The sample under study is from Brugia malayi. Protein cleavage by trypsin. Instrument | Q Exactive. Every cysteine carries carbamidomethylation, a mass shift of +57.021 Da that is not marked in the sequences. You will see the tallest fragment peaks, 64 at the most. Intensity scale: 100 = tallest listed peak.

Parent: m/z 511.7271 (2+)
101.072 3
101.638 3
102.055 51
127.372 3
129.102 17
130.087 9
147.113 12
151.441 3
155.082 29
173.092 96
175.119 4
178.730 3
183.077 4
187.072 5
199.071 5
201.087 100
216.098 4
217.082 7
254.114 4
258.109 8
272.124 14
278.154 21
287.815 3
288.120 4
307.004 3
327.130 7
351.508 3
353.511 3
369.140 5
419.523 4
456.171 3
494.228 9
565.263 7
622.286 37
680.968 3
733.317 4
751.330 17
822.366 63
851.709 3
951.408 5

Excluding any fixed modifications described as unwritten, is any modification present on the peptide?
No modification to report.

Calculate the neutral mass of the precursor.
Taking the proton mass 1.00728 off the m/z and then multiplying by 2 gives 1021.440 Da.

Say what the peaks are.
y1 = 147.113, y2 = 278.154, y4 = 494.228, y5 = 565.263, y6 = 622.286, y7 = 751.330, y8 = 822.366, y9 = 951.408, b2 = 201.087, b3 = 272.124, y1-H2O = 129.102, y1-NH3 = 130.087, y7-H2O = 733.317, b2-H2O = 183.077, b3-H2O = 254.114, a2 = 173.092, int(EG) = 187.072, int(SE-H2O) = 199.071, int(GAS) = 216.098, int(SE) = 217.082, int(AEG) = 258.109, int(ASE) = 288.120, immonium E = 102.055

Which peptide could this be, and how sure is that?
AEAEGASEMK
Estimated probability: 99%
Next best: none in contention

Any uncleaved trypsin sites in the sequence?
Zero missed sites.

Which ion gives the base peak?
Identity of m/z 201.087: b2 - the first 2 residues (AE), charge 1+.